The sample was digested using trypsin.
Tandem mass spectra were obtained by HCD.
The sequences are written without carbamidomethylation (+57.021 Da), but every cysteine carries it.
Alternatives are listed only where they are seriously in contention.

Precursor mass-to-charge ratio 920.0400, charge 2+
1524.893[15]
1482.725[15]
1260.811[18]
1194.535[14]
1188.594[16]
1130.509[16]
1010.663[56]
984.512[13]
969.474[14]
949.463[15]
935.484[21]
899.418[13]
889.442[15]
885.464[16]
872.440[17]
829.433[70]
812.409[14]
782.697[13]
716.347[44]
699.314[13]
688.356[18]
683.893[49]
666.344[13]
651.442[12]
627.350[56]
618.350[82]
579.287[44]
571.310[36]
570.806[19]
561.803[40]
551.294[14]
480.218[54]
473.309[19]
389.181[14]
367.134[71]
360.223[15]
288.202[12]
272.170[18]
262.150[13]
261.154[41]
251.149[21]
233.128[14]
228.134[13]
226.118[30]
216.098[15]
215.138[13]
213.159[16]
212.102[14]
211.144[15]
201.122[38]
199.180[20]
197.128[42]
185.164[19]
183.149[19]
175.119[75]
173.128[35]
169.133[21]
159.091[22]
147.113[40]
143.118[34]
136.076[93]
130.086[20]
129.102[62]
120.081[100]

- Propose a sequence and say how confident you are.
  DNHLVHLPLTLILVNK
Est. probability: 99%

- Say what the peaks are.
  147.11: y(1)+
261.15: y(2)+
360.22: y(3)+
473.31: y(4)+
1010.66: y(9)+
1260.81: y(11)+
367.13: b(3)+
480.22: b(4)+
579.29: b(5)+
716.35: b(6)+
829.43: b(7)+
570.81: b(10)++
627.35: b(11)++
683.89: b(12)++
129.10: y(1)-H2O+
130.09: y(1)-NH3+
699.31: b(6)-NH3+
812.41: b(7)-NH3+
561.80: b(10)-H2O++
618.35: b(11)-H2O++
551.29: a(5)+
183.15: internal-LP-CO
185.16: internal-LV-CO
197.13: internal-LT-H2O
211.14: internal-LP
213.16: internal-LV
215.14: internal-LT
251.15: internal-HL
651.44: internal-PLTLIL